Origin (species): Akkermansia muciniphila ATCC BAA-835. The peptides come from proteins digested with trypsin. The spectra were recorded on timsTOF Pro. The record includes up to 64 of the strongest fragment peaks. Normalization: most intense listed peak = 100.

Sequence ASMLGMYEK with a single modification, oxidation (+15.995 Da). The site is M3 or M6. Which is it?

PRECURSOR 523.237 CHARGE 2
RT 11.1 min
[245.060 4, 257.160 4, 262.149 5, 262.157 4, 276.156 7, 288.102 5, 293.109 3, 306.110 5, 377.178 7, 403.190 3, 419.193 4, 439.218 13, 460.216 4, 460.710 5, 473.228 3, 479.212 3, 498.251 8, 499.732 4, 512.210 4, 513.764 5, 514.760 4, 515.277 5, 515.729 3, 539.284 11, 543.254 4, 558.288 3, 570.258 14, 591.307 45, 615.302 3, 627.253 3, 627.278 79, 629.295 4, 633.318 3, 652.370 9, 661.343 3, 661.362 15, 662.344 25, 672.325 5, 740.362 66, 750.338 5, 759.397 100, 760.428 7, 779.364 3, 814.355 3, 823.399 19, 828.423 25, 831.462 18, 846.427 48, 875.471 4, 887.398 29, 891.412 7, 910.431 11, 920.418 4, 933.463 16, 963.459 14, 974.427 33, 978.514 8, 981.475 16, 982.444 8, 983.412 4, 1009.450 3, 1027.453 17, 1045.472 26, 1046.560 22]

The modification sits at M3, so the peptide is ASM(+15.99)LGMYEK. The evidence from y4 at 570.258, y5 at 627.278 and y6 at 740.362 fits M3 and not M6.

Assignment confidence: 0.99
Fragment assignments: y2 (276.156), b3-H2O (288.102), b3 (306.110), b4 (419.193), y3 (439.218), y8-NH3^2 (479.212), b6-CH4SO (543.254), y4 (570.258), y5 (627.278), y6 (740.362), y7-CH4SO (823.399), y7 (887.398), y8-CH4SO (910.431), y8 (974.427), parent (1045.472)